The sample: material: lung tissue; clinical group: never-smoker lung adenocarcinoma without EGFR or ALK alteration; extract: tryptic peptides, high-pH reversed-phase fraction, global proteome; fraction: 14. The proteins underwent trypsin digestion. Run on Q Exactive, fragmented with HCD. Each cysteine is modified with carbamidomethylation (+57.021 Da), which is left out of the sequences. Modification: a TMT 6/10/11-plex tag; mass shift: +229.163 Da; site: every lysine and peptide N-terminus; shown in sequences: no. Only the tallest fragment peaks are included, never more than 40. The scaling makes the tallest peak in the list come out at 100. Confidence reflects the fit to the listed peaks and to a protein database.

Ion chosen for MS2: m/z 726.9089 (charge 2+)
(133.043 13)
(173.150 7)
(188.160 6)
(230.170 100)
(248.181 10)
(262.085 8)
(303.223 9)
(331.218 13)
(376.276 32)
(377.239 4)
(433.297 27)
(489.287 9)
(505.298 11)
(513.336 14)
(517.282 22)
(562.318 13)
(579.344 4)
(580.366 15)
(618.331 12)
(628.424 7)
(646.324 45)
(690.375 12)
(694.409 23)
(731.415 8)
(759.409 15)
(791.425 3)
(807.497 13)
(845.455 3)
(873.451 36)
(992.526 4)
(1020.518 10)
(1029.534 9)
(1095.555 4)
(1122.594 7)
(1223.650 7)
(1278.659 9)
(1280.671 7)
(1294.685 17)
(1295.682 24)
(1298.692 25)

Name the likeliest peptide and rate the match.
TGEEINFGK
How sure: firm
Alternative assignments: none close

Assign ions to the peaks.
230.170: tag ion
303.223: a1
331.218: b1
376.276: y1
433.297: y2
489.287: a3
517.282: b3
580.366: y3
618.331: a4
646.324: b4
694.409: y4
731.415: a5
759.409: b5
807.497: y5
845.455: a6
873.451: b6
992.526: a7
1020.518: b7
1122.594: y8

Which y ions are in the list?
y1, y2, y3, y4, y5 and y8.

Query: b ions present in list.
b1, b3, b4, b5, b6 and b7.

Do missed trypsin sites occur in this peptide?
No.

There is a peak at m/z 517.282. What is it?
For m/z 517.282, the assignment is b3: the first 3 residues (TGE), charge 1+.